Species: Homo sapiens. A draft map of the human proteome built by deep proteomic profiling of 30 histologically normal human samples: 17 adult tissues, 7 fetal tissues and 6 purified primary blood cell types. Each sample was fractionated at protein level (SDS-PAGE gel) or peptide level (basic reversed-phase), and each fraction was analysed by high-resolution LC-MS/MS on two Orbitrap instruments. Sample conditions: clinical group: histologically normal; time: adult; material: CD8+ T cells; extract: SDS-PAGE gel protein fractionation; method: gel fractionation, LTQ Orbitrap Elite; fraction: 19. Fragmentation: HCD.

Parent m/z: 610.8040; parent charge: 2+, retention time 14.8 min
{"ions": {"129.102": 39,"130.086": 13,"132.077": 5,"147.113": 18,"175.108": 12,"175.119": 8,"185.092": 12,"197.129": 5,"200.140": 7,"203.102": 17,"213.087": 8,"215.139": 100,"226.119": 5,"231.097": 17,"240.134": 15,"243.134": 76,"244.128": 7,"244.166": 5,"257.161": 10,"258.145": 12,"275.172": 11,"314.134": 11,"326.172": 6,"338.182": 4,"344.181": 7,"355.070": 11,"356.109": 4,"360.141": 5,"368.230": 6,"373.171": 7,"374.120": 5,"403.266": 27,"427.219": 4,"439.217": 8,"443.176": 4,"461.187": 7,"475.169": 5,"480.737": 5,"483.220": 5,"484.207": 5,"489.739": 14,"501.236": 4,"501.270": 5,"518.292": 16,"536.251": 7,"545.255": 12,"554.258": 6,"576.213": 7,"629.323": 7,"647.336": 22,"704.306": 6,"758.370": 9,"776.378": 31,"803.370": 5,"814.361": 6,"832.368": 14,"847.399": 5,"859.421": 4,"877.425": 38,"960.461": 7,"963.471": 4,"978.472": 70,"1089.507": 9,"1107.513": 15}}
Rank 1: LETTEEDKQK
Certainty: 99%
Formula: C50H85N13O22
Calculated mass: 1219.5932 Da
Mass error: +0.2 ppm
Cleavages seen: 9 of 9
Species: Homo sapiens
Annotated peaks: 129.102 (y1-H2O); 130.086 (y1-NH3); 147.113 (y1); 175.108 (int. TT-CO); 185.092 (int. TT-H2O); 203.102 (int. TT); 213.087 (int. ET-H2O); 215.139 (a2); 231.097 (int. ET); 243.134 (b2); 244.128 (int. DK); 257.161 (y2-H2O); 258.145 (y2-NH3); 275.172 (y2); 326.172 (b3-H2O); 344.181 (b3); 356.109 (int. EED-H2O); 360.141 (int. TEE); 373.171 (int. EDK); 374.120 (int. EED); 403.266 (y3); 427.219 (b4-H2O); 439.217 (y7++); 461.187 (int. ETTE); 475.169 (int. TEED); 480.737 (y8-H2O++); 489.739 (y8++); 501.270 (y4-NH3); 518.292 (y4); 545.255 (y9-H2O++); 554.258 (y9++); 629.323 (y5-H2O); 647.336 (y5); 758.370 (y6-H2O); 776.378 (y6); 859.421 (y7-H2O); 877.425 (y7); 960.461 (y8-H2O); 978.472 (y8); 1089.507 (y9-H2O); 1107.513 (y9)